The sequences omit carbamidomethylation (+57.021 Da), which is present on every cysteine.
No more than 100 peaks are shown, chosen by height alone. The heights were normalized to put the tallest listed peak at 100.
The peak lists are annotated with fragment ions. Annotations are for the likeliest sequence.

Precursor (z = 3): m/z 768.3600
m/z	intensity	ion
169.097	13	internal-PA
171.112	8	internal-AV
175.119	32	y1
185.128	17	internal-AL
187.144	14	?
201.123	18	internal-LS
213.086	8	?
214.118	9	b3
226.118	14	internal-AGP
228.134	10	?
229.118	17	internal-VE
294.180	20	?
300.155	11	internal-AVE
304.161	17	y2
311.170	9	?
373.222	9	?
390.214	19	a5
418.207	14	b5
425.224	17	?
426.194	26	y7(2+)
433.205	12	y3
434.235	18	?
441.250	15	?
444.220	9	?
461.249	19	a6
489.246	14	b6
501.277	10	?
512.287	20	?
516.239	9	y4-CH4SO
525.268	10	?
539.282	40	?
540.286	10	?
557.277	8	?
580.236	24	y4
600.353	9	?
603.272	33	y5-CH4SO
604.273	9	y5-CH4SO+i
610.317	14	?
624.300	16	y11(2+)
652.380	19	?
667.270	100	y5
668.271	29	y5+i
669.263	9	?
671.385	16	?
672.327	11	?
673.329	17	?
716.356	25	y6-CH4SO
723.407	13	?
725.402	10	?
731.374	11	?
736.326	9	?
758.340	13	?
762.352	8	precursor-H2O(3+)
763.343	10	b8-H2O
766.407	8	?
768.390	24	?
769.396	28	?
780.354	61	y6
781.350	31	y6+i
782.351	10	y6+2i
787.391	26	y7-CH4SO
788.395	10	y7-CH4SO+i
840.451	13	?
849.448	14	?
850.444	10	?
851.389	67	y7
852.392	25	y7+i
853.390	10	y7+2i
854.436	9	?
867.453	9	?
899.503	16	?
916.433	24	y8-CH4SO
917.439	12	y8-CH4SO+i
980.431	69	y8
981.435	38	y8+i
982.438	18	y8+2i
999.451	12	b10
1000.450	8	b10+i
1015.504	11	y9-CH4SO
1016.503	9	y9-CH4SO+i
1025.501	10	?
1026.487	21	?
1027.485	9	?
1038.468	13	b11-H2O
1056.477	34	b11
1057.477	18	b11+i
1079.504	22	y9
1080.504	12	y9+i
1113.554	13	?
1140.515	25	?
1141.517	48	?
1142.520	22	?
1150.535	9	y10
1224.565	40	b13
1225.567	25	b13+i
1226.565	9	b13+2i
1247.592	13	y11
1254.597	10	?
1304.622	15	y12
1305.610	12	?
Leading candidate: GGVGFAYEFAGPAVEALSM[Oxidation]EER - 99%
Elemental formula: C102H151N25O34S; Calculated monoisotopic mass: 2302.0576 Da; Error: +0.2 ppm; Intensity explained: 63%; Bonds covered: 15 of 21

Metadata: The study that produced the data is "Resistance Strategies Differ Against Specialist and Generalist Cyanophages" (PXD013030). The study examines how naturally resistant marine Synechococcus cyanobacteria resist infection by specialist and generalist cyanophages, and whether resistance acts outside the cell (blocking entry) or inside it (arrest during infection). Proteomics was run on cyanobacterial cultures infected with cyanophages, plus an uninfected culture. The sample: organism: Synechococcus; treatment: uninfected. Digested with trypsin. Instrument = Q Exactive; fragmentation = HCD.